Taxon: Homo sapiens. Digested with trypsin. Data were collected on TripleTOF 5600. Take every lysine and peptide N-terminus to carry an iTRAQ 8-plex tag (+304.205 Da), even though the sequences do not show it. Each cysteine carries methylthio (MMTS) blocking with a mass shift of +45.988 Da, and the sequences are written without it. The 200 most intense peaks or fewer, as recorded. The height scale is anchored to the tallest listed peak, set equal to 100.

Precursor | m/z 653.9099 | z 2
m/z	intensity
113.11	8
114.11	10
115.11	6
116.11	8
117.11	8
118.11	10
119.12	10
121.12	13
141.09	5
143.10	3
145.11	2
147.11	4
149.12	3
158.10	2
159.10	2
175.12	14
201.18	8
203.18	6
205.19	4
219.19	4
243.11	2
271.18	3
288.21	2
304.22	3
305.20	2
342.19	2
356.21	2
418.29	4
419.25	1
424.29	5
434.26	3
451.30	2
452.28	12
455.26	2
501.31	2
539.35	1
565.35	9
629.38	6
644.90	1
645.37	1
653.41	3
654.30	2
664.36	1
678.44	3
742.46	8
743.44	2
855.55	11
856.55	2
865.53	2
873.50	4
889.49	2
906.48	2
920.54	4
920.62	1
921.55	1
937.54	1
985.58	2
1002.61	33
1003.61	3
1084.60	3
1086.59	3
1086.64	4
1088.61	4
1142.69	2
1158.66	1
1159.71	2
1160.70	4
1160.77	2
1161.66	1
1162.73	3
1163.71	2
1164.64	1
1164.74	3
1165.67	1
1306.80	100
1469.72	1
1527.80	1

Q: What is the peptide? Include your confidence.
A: FLIQNVLR
Chance of being right: 99%

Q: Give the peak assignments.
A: {"1306.80": "precursor", "1002.61": "b6-NH3", "175.12": "y1", "121.12": "tag reporter", "452.28": "b1", "855.55": "y7", "119.12": "tag reporter", "114.11": "tag reporter", "118.11": "tag reporter", "565.35": "b2", "117.11": "tag reporter", "742.46": "y6", "113.11": "tag reporter", "116.11": "tag reporter", "629.38": "y5", "115.11": "tag reporter", "424.29": "a1", "920.54": "b5", "678.44": "b3", "271.18": "y2-NH3", "1003.61": "b6-NH3 isotope", "288.21": "y2", "158.10": "y1-NH3", "856.55": "y7 isotope", "501.31": "y4", "455.26": "internal IQNV", "644.90": "precursor-H2O++", "921.55": "b5 isotope"}

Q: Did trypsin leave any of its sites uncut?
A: None.

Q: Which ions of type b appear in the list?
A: b1, b2, b3 and b5.